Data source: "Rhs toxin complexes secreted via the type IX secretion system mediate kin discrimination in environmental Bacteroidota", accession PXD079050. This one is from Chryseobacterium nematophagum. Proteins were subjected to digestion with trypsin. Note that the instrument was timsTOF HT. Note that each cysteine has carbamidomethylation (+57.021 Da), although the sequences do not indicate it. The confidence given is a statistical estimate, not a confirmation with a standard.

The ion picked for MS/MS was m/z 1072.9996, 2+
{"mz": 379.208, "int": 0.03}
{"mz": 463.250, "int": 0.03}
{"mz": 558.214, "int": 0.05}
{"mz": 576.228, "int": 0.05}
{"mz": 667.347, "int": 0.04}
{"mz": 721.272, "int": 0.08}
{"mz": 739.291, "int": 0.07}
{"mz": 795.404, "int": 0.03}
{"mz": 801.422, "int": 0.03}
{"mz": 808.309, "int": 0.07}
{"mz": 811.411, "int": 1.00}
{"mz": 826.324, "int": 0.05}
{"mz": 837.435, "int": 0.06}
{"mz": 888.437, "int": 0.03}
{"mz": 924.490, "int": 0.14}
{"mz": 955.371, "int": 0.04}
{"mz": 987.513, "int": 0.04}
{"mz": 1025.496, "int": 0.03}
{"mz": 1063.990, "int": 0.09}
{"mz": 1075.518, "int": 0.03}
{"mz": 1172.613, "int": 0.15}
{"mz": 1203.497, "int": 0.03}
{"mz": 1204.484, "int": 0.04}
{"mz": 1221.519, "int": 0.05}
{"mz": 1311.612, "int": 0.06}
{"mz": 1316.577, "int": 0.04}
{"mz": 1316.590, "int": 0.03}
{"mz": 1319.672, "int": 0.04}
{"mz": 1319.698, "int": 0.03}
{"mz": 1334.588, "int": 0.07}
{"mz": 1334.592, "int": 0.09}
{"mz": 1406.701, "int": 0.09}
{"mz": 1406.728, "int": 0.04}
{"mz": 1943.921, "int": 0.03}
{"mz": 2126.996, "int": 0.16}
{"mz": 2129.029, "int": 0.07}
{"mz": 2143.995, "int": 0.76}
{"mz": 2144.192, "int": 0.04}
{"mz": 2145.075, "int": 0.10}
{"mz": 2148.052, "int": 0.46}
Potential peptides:
- NSGTDTYSFTFIPTSFFGR: fairly high
Modified residues: none
Elemental formula: C99H137N23O31
Calculated monoisotopic mass: 2143.9851 Da
Precursor mass error: -0.2 ppm
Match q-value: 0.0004
Taxon: Chryseobacterium nematophagum
Order not shown by the fragments: N1-S2, G3-T6, T10-F11, P13-F16, F17-R19
Fragment matches: 379.208 -> y3, 558.214 -> b6-H2O, 576.228 -> b6, 721.272 -> b7-H2O, 739.291 -> b7, 808.309 -> b8-H2O, 811.411 -> y7, 826.324 -> b8, 924.490 -> y8, 955.371 -> b9-H2O, 1063.990 -> parent-H2O^2, 1172.613 -> y10, 1203.497 -> b11-H2O, 1204.484 -> b11-NH3, 1221.519 -> b11, 1316.577 -> b12-H2O, 1319.672 -> y11, 1334.588 -> b12, 1406.701 -> y12, 1943.921 -> y17